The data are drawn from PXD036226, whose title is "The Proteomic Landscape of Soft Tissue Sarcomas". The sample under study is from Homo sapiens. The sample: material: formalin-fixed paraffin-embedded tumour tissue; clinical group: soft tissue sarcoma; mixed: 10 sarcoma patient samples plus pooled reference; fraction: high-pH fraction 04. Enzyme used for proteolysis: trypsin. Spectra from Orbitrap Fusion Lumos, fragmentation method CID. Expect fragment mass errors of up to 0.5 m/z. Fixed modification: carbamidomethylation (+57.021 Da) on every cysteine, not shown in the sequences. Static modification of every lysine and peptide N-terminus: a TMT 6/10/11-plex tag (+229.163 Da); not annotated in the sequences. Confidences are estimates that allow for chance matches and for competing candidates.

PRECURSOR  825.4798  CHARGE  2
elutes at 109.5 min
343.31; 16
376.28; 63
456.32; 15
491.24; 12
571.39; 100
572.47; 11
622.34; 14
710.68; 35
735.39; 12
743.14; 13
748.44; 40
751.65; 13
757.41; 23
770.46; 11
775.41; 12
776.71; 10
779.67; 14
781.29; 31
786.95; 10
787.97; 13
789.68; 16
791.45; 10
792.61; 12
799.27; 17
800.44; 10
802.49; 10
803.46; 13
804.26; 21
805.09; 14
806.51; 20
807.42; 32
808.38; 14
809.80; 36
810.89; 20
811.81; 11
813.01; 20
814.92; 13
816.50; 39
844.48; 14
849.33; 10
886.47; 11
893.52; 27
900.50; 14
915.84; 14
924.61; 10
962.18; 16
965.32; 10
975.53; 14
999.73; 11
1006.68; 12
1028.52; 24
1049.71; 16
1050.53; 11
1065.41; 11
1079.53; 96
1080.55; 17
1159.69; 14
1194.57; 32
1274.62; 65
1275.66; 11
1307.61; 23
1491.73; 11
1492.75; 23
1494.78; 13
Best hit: LIDWSALMDK - 0.99
PTMs: only the fixed ones; Chemical formula: C70[13C]8H126N14[15N]2O20S; Intensity explained: 49%; Cleavages seen: 9 of 9; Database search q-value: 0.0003; Protein match: Serine/threonine-protein kinase N2 (PKN2, Q16513); Location: 918-927; Protein's organism: Homo sapiens
Marked peaks: 343.31 b1; 376.28 y1; 456.32 b2; 491.24 y2; 571.39 b3; 572.47 b3 M+1; 622.34 y3; 735.39 y4; 757.41 b4; 806.51 y5; 816.50 precursor-H2O²⁺; 844.48 b5; 893.52 y6; 1028.52 b7; 1079.53 y7; 1080.55 y7 M+1; 1159.69 b8; 1194.57 y8; 1274.62 b9; 1275.66 b9 M+1; 1307.61 y9